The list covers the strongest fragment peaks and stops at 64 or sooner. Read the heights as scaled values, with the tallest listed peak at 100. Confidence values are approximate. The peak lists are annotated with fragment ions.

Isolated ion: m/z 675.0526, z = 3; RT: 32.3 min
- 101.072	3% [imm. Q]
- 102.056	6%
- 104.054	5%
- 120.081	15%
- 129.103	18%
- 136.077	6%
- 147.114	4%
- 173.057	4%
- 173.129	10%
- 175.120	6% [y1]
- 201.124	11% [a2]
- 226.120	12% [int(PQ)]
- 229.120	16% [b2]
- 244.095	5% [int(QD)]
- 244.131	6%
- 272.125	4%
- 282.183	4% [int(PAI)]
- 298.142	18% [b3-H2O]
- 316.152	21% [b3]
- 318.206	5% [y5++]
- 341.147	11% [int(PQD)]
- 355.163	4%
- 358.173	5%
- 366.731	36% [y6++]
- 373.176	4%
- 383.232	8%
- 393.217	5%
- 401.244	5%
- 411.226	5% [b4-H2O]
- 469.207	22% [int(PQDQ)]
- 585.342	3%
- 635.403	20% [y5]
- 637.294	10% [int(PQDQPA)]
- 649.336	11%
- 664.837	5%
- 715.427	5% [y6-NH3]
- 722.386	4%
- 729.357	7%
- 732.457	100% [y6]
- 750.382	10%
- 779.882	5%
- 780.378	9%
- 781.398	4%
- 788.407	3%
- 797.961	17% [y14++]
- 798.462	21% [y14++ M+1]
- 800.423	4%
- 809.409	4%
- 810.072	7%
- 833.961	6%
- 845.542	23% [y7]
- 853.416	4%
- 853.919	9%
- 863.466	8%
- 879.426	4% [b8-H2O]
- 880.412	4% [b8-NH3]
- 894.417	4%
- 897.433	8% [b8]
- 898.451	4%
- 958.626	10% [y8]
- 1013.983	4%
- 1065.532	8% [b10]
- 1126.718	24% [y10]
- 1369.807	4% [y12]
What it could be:
1. LDSLPQDQPAILPPIHIR 99%
Calculated monoisotopic mass: 2022.1262 Da; Error: +4.8 ppm; Intensity explained: 66%; From protein: Radical SAM protein (C3Y92_20420, A0A4P6I683); Precursor neutral mass: 2022.136 Da; Residues whose order the peaks leave open: L1-D2, P5-Q6, D7-Q8, P9-A10, P14-I17

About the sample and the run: Conditions of this sample: material: cells; genotype: wild type; treatment: electron donor: methanol; dose: 20 mM; medium: sulfate basal medium with cobalt and vitamin B12; time: mid-exponential phase. Proteolysis was carried out with trypsin. Acquisition: HCD on Orbitrap Exploris 480.